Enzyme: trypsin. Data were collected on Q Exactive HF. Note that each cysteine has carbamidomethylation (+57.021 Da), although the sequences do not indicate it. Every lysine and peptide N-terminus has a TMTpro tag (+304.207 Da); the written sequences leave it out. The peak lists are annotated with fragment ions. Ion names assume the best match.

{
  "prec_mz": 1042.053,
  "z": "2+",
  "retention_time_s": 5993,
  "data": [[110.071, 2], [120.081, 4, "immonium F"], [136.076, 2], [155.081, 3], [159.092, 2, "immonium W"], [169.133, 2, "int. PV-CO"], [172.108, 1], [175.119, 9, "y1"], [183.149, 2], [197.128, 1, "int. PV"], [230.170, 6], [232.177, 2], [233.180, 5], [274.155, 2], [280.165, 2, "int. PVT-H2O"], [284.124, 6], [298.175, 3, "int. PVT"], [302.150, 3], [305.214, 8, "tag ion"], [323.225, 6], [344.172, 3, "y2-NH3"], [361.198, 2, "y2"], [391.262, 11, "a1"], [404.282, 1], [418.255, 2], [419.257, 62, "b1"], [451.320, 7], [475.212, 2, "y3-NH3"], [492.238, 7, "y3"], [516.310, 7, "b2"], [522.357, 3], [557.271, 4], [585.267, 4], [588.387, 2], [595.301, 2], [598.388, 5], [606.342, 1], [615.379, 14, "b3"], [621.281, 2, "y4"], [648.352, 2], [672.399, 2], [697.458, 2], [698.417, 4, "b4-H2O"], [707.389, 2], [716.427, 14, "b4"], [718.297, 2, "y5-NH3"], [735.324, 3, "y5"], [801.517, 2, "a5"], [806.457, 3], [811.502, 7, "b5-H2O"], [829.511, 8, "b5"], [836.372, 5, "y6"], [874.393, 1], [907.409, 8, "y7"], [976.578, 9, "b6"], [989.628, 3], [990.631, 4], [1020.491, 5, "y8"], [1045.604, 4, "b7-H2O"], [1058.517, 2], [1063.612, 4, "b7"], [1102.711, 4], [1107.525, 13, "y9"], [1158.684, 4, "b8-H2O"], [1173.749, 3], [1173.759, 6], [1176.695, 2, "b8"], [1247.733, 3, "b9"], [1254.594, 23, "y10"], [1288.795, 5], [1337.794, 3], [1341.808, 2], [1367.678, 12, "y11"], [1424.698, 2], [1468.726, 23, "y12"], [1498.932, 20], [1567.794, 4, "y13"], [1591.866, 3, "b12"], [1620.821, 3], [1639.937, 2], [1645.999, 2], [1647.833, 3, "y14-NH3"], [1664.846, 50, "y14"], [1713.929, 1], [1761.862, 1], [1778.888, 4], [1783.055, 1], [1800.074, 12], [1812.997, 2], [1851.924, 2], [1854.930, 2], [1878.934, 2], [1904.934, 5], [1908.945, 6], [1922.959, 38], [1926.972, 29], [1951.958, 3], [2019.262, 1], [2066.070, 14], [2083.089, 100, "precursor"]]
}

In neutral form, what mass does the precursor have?
It is 2082.091 Da, since (m/z − 1.00728) × 2 gives that value.

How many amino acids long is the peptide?
The peptide is 15 residues long.

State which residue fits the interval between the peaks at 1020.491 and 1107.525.
The separation is 87.034, consistent with serine (S) at residue mass 87.032.

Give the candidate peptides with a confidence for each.
1. NPVTIFSLATNEMWR (confident, 99%)

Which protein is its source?
Single-stranded DNA-binding protein, mitochondrial (Ssbp1, P28042), residues 52 to 66.

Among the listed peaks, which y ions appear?
y1, y2, y3, y4, y5, y6, y7, y8, y9, y10, y11, y12, y13 and y14.

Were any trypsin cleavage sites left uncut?
None.